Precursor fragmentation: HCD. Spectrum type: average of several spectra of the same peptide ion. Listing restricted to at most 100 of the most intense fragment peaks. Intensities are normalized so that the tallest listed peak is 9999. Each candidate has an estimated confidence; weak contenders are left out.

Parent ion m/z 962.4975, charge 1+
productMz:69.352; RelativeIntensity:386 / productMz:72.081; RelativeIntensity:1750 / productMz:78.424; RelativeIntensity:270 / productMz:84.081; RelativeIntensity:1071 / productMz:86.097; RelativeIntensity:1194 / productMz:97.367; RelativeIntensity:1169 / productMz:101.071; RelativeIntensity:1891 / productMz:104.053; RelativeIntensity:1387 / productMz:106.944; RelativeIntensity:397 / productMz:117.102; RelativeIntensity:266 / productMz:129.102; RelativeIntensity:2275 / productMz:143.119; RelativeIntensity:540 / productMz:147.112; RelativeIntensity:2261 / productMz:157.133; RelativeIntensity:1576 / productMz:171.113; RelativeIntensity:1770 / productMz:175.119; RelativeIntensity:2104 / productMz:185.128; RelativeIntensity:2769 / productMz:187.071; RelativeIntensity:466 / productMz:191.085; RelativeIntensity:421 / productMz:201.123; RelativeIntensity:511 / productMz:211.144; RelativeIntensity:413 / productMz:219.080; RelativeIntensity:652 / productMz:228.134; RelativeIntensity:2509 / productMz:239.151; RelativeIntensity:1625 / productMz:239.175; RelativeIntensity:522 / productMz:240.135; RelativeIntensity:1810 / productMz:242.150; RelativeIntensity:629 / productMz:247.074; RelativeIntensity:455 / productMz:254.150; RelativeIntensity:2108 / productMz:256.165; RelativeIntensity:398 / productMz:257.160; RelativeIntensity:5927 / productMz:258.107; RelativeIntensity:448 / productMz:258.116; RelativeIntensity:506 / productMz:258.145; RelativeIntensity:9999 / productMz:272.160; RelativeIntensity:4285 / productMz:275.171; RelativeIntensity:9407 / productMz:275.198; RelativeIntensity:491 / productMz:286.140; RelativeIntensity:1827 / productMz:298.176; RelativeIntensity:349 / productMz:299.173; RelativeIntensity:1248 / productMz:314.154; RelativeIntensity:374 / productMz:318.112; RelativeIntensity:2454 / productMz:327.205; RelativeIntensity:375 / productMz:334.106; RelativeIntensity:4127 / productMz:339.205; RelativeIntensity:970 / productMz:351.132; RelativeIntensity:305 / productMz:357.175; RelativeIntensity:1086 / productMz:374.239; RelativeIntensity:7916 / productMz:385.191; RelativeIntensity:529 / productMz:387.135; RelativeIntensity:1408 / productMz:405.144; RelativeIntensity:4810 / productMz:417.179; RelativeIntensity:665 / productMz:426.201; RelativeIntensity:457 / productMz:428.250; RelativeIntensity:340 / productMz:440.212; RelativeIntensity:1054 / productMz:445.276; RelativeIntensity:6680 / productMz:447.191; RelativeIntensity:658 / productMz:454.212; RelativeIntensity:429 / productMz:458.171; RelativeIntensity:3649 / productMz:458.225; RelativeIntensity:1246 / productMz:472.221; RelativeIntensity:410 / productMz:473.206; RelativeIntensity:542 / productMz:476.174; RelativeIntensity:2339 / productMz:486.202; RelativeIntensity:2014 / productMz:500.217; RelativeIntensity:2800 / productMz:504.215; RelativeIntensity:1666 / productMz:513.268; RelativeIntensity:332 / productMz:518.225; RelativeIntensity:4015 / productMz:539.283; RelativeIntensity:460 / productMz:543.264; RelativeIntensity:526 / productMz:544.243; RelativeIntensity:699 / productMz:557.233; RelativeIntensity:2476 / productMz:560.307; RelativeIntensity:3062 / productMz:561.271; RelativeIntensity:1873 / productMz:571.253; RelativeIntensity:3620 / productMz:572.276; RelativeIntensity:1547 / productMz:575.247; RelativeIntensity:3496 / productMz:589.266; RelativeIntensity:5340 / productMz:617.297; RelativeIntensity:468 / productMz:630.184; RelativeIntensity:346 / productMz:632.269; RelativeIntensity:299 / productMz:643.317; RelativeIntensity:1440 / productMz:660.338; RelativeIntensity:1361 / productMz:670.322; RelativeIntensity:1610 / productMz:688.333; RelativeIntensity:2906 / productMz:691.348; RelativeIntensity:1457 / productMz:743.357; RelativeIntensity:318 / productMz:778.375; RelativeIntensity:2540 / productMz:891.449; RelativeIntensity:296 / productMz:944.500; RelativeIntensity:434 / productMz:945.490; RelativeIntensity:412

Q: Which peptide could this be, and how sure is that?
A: ALSMDAVQK (confidence 99%)

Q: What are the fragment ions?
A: 275.171 -> y2; 374.239 -> y3; 445.276 -> y4; 257.160 -> y2-H2O; 589.266 -> b6; 405.144 -> internal SMDA; 272.160 -> b3; 334.106 -> internal SMD; 518.225 -> b5; 571.253 -> b6-H2O; 560.307 -> y5; 688.333 -> b7; 500.217 -> b5-H2O; 185.128 -> b2; 778.375 -> y7; 228.134 -> internal VQ; 318.112 -> internal MDA; 129.102 -> y1-H2O; 147.112 -> y1; 101.071 -> immonium Q; 561.271 -> a6; 286.140 -> internal DAV; 171.113 -> internal AV; 72.081 -> immonium V; 670.322 -> b7-H2O; 157.133 -> a2; 691.348 -> y6; 104.053 -> immonium M; 660.338 -> a7; 299.173 -> internal AVQ; 86.097 -> immonium L/I; 84.081 -> immonium K-NH3; 417.179 -> internal MDAV; 447.191 -> internal LSMD; 219.080 -> internal SM; 143.119 -> internal AV-CO; 385.191 -> b4-H2O; 201.123 -> internal LS; 187.071 -> internal DA; 247.074 -> internal MD; 191.085 -> internal SM-CO; 428.250 -> y4-NH3

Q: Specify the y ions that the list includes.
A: y1, y2, y3, y4, y5, y6 and y7.

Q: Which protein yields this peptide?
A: Transketolase 1 (tktA, P27302), residues 13 to 21; the same sequence is also encoded elsewhere (other genes: 1).